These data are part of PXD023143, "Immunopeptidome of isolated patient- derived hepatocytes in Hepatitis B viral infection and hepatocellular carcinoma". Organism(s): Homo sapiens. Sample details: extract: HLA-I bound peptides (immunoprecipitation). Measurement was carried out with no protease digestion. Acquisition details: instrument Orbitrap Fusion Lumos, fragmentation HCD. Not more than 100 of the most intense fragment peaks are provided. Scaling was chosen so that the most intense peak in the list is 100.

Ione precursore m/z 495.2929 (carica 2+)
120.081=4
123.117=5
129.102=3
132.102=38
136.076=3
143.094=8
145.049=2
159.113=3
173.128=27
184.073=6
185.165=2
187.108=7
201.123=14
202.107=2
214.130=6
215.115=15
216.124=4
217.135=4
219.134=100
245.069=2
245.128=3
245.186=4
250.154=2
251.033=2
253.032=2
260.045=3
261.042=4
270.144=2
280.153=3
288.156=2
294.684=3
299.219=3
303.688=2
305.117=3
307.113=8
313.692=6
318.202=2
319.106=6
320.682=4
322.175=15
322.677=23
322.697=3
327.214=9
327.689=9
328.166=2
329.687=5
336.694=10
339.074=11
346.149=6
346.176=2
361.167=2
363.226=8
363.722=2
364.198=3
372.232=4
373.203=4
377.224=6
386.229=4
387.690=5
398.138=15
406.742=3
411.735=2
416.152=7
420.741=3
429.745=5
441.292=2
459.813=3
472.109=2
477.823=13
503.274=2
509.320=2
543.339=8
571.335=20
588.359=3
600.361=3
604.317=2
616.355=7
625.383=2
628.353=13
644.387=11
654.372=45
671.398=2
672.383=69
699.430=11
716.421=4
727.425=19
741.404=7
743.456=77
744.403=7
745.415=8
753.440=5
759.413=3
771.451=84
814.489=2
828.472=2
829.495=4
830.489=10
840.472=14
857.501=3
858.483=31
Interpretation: GRIPFTVSL
Match confidence: 0.99
Other contenders: none
Theoretical neutral mass: 988.5706 Da; Precursor error: +0.7 ppm; Matched intensity: 62%; Species: Homo sapiens; Observed mass: 988.571 Da
Interpreted peaks: y(1) 132.102, y(2) 219.134, y(3) 318.202, b(2) 214.130, b(3) 327.214, b(5) 571.335, b(6) 672.383, b(6)^2+ 336.694, b(7) 771.451, b(7)^2+ 386.229, b(8) 858.483, b(8)^2+ 429.745, y(2)-H2O 201.123, b(6)-H2O 654.372, b(6)-H2O^2+ 327.689, b(7)-H2O 753.440, b(7)-H2O^2+ 377.224, b(8)-H2O 840.472, b(8)-H2O^2+ 420.741, a(3) 299.219, a(5) 543.339, a(6) 644.387, a(7) 743.456, a(8) 830.489, internal VS-CO 159.113, internal VS 187.108, internal PF-CO 217.135, internal PF 245.128, internal TVS-H2O 270.144, internal TVS 288.156, internal PFT-H2O 328.166, internal PFT 346.176, immonium F 120.081